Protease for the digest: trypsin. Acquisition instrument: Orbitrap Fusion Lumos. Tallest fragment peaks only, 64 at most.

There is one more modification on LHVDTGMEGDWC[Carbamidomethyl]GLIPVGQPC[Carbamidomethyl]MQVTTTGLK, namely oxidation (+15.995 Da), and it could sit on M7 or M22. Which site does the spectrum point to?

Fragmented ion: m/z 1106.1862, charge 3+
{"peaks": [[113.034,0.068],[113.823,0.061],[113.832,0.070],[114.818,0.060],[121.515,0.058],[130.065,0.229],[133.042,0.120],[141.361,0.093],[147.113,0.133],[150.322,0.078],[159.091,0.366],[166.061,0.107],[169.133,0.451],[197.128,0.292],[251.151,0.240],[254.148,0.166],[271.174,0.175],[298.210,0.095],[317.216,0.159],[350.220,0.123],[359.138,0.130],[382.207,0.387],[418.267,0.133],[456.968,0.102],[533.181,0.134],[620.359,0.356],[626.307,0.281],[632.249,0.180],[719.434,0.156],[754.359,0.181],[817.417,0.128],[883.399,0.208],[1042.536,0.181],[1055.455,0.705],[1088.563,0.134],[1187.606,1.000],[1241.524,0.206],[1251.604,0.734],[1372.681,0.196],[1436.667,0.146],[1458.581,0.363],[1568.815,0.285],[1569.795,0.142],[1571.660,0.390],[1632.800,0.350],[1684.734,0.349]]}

The site is M22: LHVDTGMEGDWC[Carbamidomethyl]GLIPVGQPC[Carbamidomethyl]M[Oxidation]QVTTTGLK. b10 at 1055.455, y11 at 1251.604 and b14 at 1571.660 will fit M22 but will not fit M7.

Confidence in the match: very strong, 99%
Assignments:
147.113	y1 +K
317.216	y3 +GL
418.267	y4 +T
620.359	y6 +TT
719.434	y7 +V
1251.604	y11
626.307	y11(2+)
1436.667	y13 +GQ
1632.800	y15 +PV
251.151	b2 +LH
350.220	b3 +V
754.359	b7
883.399	b8 +E
1055.455	b10 +GD
1241.524	b11 +W
1458.581	b13 +C[Carbamidomethyl]G
1571.660	b14 +L
1684.734	b15 +I
1187.606	y11-CH4SO
1372.681	y13-CH4SO
1568.815	y15-CH4SO
169.133	internal-PV-CO
197.128	internal-PV
254.148	internal-PVG
359.138	internal-GDW
382.207	internal-PVGQ
632.249	internal-PC[Carbamidomethyl]M[Oxidation]QV
133.042	C(cam) immonium
159.091	W immonium